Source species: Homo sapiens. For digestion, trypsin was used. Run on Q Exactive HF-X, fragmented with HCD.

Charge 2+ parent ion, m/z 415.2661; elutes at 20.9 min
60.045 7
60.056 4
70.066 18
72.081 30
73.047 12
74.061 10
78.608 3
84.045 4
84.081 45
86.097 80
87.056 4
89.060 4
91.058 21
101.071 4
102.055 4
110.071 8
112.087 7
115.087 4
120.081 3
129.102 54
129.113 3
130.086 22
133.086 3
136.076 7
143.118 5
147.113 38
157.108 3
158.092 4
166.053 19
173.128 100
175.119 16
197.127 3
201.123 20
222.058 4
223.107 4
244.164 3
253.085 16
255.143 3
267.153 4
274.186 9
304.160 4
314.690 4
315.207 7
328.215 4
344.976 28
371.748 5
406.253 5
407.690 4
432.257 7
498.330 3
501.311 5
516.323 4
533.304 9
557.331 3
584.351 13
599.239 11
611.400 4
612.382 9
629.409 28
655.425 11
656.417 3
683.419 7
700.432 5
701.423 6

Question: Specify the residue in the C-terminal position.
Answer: K, that is, lysine.

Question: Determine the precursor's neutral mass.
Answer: The m/z less the proton mass (1.00728), all multiplied by 2, is 828.518 Da.

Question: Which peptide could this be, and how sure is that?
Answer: SIIRNVK, high, 99%

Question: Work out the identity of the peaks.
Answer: 60.05 a1, 72.08 Imm-V, 84.08 Imm-K-NH3, 86.10 Imm-L/I, 87.06 Imm-N, 112.09 Imm-R-NH3, 129.10 y1-H2O, 129.11 Imm-R, 130.09 y1-NH3, 147.11 y1, 173.13 a2, 201.12 b2, 315.21 y5^2, 371.75 y6^2, 516.32 y4, 584.35 b5, 612.38 y5-NH3, 629.41 y5, 655.43 a6, 683.42 b6